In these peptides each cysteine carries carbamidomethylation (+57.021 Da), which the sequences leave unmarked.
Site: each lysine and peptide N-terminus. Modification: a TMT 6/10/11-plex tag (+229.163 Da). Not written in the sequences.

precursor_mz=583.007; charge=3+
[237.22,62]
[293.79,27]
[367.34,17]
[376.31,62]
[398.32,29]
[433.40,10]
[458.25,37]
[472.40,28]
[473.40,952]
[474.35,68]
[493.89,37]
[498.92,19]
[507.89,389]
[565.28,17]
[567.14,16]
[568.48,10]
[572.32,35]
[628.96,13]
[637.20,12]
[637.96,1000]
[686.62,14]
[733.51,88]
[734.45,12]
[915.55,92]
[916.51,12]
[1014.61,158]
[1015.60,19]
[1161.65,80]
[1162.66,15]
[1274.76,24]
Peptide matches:
* PASSLDDVFLPK (99%)
Modified residues: only the fixed ones
Calculated mass: 1745.9969 Da
Cleavages seen: 6 of 11
Organism: Homo sapiens
Marked peaks: y(2)²⁺ at 237.22, y(3)²⁺ at 293.79, y(1) at 376.31, b(2) at 398.32, b(7)²⁺ at 458.25, y(2) at 473.40, b(8)²⁺ at 507.89, b(10)²⁺ at 637.96, y(4) at 733.51, y(4) isotope at 734.45, b(7) at 915.55, b(7) isotope at 916.51, b(8) at 1014.61, b(8) isotope at 1015.60, b(9) at 1161.65, b(9) isotope at 1162.66, b(10) at 1274.76

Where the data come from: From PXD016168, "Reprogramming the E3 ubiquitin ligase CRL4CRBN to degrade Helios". Organism(s): Homo sapiens. Sample details: run type: fraction series; strain: Jurkat; material: cells; health: T-cell acute lymphoblastic leukemia cell line; time: 4 hours; tmt channels: vehicle (DMSO) x3, ALV1 1 µM, ALV2 1 µM; fraction: 15. Enzyme: trypsin. Instrument: Orbitrap Fusion Lumos, CID. MS2 resolution: low (0.5 m/z tolerance).